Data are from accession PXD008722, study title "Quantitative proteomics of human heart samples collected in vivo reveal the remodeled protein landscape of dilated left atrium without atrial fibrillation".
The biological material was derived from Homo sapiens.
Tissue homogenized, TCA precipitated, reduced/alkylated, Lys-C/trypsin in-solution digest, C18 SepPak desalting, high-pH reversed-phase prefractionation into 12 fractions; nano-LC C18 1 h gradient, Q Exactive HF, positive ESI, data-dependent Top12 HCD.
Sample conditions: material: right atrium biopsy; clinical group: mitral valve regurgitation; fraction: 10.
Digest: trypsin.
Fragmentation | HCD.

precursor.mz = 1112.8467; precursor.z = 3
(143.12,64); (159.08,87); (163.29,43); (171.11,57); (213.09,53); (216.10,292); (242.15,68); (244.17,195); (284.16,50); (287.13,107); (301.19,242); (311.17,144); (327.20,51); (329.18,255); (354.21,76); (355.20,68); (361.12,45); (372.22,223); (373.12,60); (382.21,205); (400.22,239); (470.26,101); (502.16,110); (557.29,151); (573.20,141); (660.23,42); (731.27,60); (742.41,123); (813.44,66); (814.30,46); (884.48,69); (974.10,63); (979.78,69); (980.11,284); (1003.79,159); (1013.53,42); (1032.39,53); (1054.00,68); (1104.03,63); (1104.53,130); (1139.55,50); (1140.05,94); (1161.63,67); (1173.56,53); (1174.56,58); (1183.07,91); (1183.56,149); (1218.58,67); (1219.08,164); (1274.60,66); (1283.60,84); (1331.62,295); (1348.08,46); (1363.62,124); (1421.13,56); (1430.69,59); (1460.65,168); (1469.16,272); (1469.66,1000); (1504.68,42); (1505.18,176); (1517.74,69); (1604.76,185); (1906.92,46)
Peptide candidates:
1) SAGLAPDC(+57.02)EASATAETTVSSVGTC(+57.02)EAAGKSPEPK (confidence 99%)
Modifications: carbamidomethylation on C8 and carbamidomethylation on C24; Calculated monoisotopic mass: 3335.5133 Da; Explained intensity: 66%; Cleavages seen: 21 of 33; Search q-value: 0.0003; Protein match: Adenosine 5'-monophosphoramidase HINT3 (HINT3, Q9NQE9); Organism: Homo sapiens
Ion assignments:
(143.12,64) [int GL-CO]; (159.08,87) [b2]; (163.29,43) [unknown]; (171.11,57) [int GL]; (213.09,53) [int PD]; (216.10,292) [b3]; (242.15,68) [int AGL]; (244.17,195) [y2]; (284.16,50) [unknown]; (287.13,107) [unknown]; (301.19,242) [a4]; (311.17,144) [b4-H2O]; (327.20,51) [unknown]; (329.18,255) [b4]; (354.21,76) [unknown]; (355.20,68) [y3-H2O]; (361.12,45) [int C(+57.02)EA]; (372.22,223) [a5]; (373.12,60) [int PDC(+57.02)]; (382.21,205) [b5-H2O]; (400.22,239) [b5]; (470.26,101) [y4]; (502.16,110) [int PDC(+57.02)E]; (557.29,151) [y5]; (573.20,141) [int PDC(+57.02)EA]; (660.23,42) [int PDC(+57.02)EAS]; (731.27,60) [unknown]; (742.41,123) [y7]; (813.44,66) [y8]; (814.30,46) [unknown]; (884.48,69) [y9]; (974.10,63) [unknown]; (979.78,69) [unknown]; (980.11,284) [unknown]; (1003.79,159) [unknown]; (1013.53,42) [y10]; (1032.39,53) [unknown]; (1054.00,68) [unknown]; (1104.03,63) [y22++]; (1104.53,130) [y22++ 13C]; (1139.55,50) [y23++]; (1140.05,94) [y23++ 13C]; (1161.63,67) [unknown]; (1173.56,53) [y11]; (1174.56,58) [y24-NH3++]; (1183.07,91) [y24++]; (1183.56,149) [y24++ 13C]; (1218.58,67) [y25++]; (1219.08,164) [y25++ 13C]; (1274.60,66) [y12]; (1283.60,84) [unknown]; (1331.62,295) [y13]; (1348.08,46) [unknown]; (1363.62,124) [unknown]; (1421.13,56) [unknown]; (1430.69,59) [y14]; (1460.65,168) [y29-NH3++]; (1469.16,272) [y29++]; (1469.66,1000) [unknown]; (1504.68,42) [y30++]; (1505.18,176) [unknown]; (1517.74,69) [y15]; (1604.76,185) [y16]; (1906.92,46) [unknown]